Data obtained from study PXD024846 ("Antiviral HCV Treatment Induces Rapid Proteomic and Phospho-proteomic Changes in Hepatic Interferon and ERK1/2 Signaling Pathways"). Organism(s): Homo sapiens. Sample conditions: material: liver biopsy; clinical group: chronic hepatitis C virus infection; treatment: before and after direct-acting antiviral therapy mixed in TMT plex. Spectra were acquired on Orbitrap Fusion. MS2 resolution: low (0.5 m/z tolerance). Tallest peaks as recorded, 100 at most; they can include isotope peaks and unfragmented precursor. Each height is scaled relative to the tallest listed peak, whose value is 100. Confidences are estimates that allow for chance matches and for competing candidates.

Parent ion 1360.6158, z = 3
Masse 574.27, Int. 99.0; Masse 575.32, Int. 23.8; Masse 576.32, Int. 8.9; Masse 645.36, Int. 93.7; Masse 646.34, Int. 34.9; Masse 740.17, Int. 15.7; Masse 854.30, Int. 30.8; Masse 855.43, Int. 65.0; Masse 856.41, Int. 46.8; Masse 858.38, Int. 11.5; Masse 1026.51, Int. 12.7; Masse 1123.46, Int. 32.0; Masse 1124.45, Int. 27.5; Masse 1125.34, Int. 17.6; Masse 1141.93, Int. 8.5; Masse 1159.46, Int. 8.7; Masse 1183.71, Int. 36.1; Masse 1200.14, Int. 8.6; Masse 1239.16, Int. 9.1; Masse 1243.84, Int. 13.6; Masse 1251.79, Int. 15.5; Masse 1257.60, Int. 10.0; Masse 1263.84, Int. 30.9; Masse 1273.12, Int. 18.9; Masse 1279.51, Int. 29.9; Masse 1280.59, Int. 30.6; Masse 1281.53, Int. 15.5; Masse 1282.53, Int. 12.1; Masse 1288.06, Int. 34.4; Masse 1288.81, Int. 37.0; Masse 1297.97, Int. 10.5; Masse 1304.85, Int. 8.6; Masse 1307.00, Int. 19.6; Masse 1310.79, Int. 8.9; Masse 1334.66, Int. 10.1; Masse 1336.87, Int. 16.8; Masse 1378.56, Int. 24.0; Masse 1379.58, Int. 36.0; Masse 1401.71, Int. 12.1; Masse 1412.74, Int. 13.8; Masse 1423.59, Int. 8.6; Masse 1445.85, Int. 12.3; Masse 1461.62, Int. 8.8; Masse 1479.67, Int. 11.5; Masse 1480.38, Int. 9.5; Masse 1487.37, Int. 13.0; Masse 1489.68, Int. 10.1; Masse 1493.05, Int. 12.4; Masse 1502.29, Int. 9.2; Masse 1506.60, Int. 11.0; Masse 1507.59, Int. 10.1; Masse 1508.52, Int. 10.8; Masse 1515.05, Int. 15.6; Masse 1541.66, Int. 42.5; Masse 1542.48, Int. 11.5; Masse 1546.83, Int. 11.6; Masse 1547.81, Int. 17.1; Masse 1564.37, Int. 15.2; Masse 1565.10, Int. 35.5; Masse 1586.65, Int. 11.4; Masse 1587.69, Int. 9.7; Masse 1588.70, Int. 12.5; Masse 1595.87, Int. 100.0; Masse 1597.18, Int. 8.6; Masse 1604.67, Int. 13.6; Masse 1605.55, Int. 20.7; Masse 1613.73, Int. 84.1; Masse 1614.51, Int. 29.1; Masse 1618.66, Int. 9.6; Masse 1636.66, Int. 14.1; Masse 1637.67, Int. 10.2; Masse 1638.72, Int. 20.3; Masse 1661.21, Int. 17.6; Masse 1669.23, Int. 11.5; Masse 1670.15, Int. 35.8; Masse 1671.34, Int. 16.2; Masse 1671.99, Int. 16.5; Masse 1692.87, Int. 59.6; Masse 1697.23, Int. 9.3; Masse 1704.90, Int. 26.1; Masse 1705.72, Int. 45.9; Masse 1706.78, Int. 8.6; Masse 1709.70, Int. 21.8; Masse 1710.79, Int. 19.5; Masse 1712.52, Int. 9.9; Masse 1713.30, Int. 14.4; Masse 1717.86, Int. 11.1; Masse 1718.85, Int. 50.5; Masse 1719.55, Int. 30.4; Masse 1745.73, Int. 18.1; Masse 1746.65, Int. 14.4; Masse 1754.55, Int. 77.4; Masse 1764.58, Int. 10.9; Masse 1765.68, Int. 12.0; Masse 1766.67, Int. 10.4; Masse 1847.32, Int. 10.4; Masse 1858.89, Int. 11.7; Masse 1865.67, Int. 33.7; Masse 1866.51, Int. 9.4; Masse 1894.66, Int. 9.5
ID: [+229.1629]-YM[+15.9949]AENPTAGVVQEEEEDNLEYDS[+79.9663]DGNPIAPTK[+229.1629]
Estimated confidence: 98%
Also possible: none in contention
Mods: a TMT 6/10/11-plex tag on the N-terminus, oxidation on M2, phosphorylation on S23 and a TMT 6/10/11-plex tag on K32 | Monoisotopic mass: 4078.8284 Da | Explained intensity: 33% | From protein: ATP-dependent RNA helicase DDX42 (DDX42, Q86XP3) | Position in protein: 163-194 | Taxon: Homo sapiens | Observed mass: 4078.826 Da | Stretches of unproven order: Y1-E4, G9-V10, E13-L19, D22-D24, G25-N26, P27-I28, P30-K32
Matched peaks:
ion	m/z
y3	574.27
y4	645.36
y6	855.43
y8	1026.51
y11	1423.59
y12	1586.65
y13(2+)	858.38
y25(2+)	1515.05
y26(2+)	1565.10
y27(2+)	1613.73
b4	740.17
b5	854.30
b8	1123.46
b10	1279.51
b11	1378.56
b12	1506.60
b12-NH3	1489.68
b13-NH3	1618.66
b28-H3PO4(2+)	1669.23
b29-H3PO4(2+)	1704.90
y3 M+1	575.32
y4 M+1	646.34
b8 M+1	1124.45
b12 M+1	1507.59
y12 M+1	1587.69